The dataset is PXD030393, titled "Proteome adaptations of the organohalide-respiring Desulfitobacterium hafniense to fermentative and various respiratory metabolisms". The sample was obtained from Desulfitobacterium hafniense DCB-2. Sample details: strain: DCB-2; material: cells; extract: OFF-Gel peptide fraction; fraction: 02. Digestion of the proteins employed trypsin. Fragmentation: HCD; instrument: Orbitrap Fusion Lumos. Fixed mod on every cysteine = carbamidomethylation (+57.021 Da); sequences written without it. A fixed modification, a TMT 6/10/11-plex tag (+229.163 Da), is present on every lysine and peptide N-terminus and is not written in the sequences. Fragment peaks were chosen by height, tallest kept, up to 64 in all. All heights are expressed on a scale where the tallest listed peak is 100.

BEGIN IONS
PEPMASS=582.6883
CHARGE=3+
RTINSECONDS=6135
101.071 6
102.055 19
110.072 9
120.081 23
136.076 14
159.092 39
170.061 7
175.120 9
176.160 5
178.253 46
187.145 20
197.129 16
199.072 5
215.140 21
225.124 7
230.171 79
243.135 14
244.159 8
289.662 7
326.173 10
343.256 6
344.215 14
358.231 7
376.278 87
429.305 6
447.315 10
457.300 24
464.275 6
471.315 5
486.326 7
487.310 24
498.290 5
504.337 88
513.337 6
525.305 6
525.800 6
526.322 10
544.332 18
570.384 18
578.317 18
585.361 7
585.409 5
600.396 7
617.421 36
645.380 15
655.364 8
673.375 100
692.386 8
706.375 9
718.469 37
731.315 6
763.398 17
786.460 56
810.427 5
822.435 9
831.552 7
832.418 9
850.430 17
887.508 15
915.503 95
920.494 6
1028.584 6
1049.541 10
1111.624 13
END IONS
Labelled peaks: b4 = 673.375, b6 = 915.503, y2 = 504.337, y1 = 376.278, tag ion = 230.171, b5 = 786.460, y4 = 718.469, y3 = 617.421, b2 = 457.300, y2-NH3 = 487.310, internal IT = 215.140, internal IT-CO = 187.145, imm. E = 102.055, b3 = 544.332, internal IT-H2O = 197.129, y9^2 = 645.380, a6 = 887.508, internal EL = 243.135, b1 = 344.215, b8-H2O = 1111.624, b3-H2O = 526.322, b4-H2O = 655.364, y2-NH3^2 = 244.159, y2-H2O = 486.326, y3-NH3 = 600.396, y5 = 831.552, internal EL-H2O = 225.124, b7 = 1028.584, a2 = 429.305, imm. Q = 101.071
Proposed peptide: NLSELEITLQK
Reliability: 0.99
Calculated monoisotopic mass: 1745.0340 Da; Explained intensity: 70%; Peptide ends: one end was not made by the enzyme; Order not fixed by the main ion series: none